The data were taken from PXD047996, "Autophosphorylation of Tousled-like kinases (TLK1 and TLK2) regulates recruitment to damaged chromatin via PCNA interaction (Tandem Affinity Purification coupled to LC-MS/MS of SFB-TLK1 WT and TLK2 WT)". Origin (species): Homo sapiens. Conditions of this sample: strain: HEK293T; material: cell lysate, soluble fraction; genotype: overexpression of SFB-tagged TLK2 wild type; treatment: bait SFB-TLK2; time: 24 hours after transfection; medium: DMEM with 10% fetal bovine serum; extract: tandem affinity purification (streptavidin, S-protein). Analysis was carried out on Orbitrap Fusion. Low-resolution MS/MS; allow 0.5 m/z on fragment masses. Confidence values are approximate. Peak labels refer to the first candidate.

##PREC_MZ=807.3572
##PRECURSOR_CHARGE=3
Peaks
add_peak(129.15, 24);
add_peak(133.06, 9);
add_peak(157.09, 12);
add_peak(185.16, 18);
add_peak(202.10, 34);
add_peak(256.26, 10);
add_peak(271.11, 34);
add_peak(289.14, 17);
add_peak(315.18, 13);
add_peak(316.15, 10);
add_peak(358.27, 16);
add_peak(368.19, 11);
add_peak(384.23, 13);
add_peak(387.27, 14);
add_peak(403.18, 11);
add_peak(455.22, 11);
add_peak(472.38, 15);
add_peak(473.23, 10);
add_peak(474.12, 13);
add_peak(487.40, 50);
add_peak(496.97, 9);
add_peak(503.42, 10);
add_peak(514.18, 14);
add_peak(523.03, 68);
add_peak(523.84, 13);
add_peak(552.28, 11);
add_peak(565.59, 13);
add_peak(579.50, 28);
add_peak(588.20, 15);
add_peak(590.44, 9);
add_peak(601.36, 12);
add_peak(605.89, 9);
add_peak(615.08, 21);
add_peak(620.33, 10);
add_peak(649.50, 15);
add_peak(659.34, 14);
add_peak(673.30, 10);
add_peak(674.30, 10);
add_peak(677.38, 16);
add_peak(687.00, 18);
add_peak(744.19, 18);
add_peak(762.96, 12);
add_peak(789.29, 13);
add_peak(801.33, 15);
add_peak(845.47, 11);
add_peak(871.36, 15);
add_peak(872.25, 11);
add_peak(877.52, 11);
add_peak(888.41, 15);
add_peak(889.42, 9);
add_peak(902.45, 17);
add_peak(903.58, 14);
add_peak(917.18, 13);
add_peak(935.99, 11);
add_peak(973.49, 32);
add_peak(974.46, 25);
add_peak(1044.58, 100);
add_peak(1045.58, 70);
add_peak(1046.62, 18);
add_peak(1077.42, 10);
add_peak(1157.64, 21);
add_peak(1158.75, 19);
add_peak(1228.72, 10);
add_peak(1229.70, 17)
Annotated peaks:
133.06 y1
202.10 b4++ or y2-H2O
289.14 y3-H3PO4
315.18 b3
384.23 b4-H2O
474.12 y4
487.40 b11++
503.42 b5
523.03 b12++
579.50 b13++
588.20 y5
590.44 b6
605.89 b14-H2O++
615.08 b14++
659.34 b7-H2O
677.38 b7
789.29 y7
801.33 prec-H2O+++
845.47 b9
902.45 b10
917.18 b21++ or y9
973.49 b11
974.46 b11 isotope
1044.58 b12
1045.58 b12 isotope
1157.64 b13
1158.75 b13 isotope
1228.72 b14
Suggested sequence: KSVSTSSPAGAAIASTSGASNNSS[+79.9663]SN, 0.55; alternatively NSSSNNSAGSTSAIAAGAPSSTSVS[+79.9663]K, 0.30; alternatively anything else, 0.15
Precursor neutral mass: 2419.050 Da